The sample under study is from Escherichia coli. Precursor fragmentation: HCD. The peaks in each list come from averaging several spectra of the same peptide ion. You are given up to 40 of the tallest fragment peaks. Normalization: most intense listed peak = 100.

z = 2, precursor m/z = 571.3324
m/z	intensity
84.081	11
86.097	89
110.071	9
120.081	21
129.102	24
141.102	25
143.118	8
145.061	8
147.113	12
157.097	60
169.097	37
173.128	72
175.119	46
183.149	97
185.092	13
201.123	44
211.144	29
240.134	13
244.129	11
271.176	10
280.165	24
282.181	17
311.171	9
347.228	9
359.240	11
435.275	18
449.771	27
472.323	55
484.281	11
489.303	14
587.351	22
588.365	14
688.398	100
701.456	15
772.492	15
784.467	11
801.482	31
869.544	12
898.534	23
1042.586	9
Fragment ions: 175.119 [y(1) +R] | 359.240 [y(3) +AL] | 472.323 [y(4) +L] | 587.351 [y(5) +D] | 688.398 [y(6) +T] | 801.482 [y(7) +I] | 898.534 [y(8) +P] | 449.771 [y(8) 2+] | 1042.586 [y(10) +GS] | 157.097 [b(2) +VG] | 244.129 [b(3) +S] | 271.176 [y(2)-NH3] | 484.281 [y(9)-H2O 2+] | 129.102 [a(2)] | 145.061 [internal GS] | 183.149 [internal PI-CO] | 185.092 [internal SP] | 211.144 [internal PI] | 86.097 [imm(L/I)] | 588.365 [y(5) M+1]
Sequences that fit:
1) VGSPITDLALR | confident
Modified residues: none; Molecular formula: C50H88N14O16; Calculated monoisotopic mass: 1140.6503 Da; Backbone bonds with an ion: 9 of 10